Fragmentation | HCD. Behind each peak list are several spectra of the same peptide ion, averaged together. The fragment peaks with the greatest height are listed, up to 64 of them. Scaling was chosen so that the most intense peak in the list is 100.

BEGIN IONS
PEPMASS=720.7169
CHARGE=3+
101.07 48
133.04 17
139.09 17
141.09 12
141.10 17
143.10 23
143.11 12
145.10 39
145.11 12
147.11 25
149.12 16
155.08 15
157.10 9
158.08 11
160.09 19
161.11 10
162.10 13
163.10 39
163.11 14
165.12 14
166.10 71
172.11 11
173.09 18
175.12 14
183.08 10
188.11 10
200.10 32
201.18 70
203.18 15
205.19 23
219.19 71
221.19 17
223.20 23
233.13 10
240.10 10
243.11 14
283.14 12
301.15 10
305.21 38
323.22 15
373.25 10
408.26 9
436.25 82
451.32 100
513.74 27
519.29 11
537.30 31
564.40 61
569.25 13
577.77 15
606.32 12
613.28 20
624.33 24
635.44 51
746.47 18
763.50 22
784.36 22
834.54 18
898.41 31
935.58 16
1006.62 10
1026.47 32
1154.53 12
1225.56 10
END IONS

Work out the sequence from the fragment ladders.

At charge 3+, a precursor m/z of 720.7169 gives a neutral mass of 2159.129 Da.

y ladder, starting at 19.018 for water plus a proton, read from the C-terminus:
y1 451.32: +432.30 = K(+304.21)
y2 564.40: +113.08 = L/I
y3 635.44: +71.04 = A
y4 763.50: +128.06 = Q
y5 834.54: +71.04 = A
y6 935.58: +101.04 = T
y7 1006.62: +71.04 = A
Interval from the last y ion to the full peptide (MH+): 1153.52 = an open gap

Reading the b ions from the N-terminus, with a proton (1.007) as the start:
b1 436.25: +435.24 = M with the terminal +304.21
b2 537.30: +101.05 = T
b3 624.33: +87.03 = S
b 784.36: +160.03 = a gap that could be C + G
b 898.41: +114.05 = N
b 1026.47: +128.06 = Q
b 1154.53: +128.06 = Q
b 1225.56: +71.03 = A

These singly charged ions give only part of the sequence: [+304.2054]-MTS[160.03]NQQATAQALK[+304.2054]. Any L could be I.

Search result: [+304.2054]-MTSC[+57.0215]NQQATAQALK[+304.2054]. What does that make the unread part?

160.03 = C[+57.0215] (calculated 160.031)
Total: 2159.129 Da calculated, 2159.129 Da from the precursor.

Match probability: 0.99
Annotated peaks: 451.32 [y1+]; 564.40 [y2+]; 635.44 [y3+]; 763.50 [y4+]; 834.54 [y5+]; 935.58 [y6+]; 1006.62 [y7+]; 436.25 [b1+]; 537.30 [b2+]; 624.33 [b3+]; 784.36 [b4+]; 898.41 [b5+]; 1026.47 [b6+]; 1154.53 [b7+]; 1225.56 [b8+]; 746.47 [y4-NH3+]; 519.29 [b2-H2O+]; 606.32 [b3-H2O+]; 408.26 [a1+]; 283.14 [internal-QAT-H2O]; 301.15 [internal-QAT]; 101.07 [imm Q]; 133.04 [imm C(cam)]; 305.21 [cleaved tag]